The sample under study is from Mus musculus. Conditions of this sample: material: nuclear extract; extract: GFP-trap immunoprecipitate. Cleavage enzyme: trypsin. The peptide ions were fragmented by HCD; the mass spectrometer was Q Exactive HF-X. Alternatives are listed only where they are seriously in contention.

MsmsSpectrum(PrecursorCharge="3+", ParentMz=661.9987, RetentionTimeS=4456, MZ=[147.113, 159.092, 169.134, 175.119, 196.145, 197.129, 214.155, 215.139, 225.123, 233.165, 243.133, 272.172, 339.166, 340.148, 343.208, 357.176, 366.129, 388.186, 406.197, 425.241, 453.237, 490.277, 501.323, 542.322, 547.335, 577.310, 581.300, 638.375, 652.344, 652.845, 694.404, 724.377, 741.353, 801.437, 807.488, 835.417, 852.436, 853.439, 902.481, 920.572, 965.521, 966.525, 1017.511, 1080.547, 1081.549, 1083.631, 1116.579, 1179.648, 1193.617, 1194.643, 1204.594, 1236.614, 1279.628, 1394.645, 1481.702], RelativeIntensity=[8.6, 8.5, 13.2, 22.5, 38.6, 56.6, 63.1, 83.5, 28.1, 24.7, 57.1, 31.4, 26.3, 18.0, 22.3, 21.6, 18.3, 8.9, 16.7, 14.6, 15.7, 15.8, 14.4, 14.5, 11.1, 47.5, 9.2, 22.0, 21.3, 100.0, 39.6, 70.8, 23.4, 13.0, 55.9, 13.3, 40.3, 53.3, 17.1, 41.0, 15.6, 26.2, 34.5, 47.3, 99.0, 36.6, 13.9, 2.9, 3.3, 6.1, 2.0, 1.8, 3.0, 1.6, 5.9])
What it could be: {"ELFISDYVDTYHAAALR": "99%"}
Modifications: none | Cleavages seen: 8 of 16 | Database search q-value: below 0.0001 | Organism: Mus musculus
Explained peaks: 175.119 is y1+, 638.375 is y6+, 801.437 is y7+, 902.481 is y8+, 1017.511 is y9+, 1116.579 is y10+, 1481.702 is y13+, 741.353 is y13++, 243.133 is b2+, 225.123 is b2-H2O+, 215.139 is a2+, 366.129 is internal-SDY
Likely also present: QIDLQFSFAPR [z=2] - 272.172 is y2+, 343.208 is y3+, 357.176 is b3+, 490.277 is y4+, 577.310 is y5+, 724.377 is y6+, 852.436 is y7+, 965.521 is y8+, 1080.547 is y9+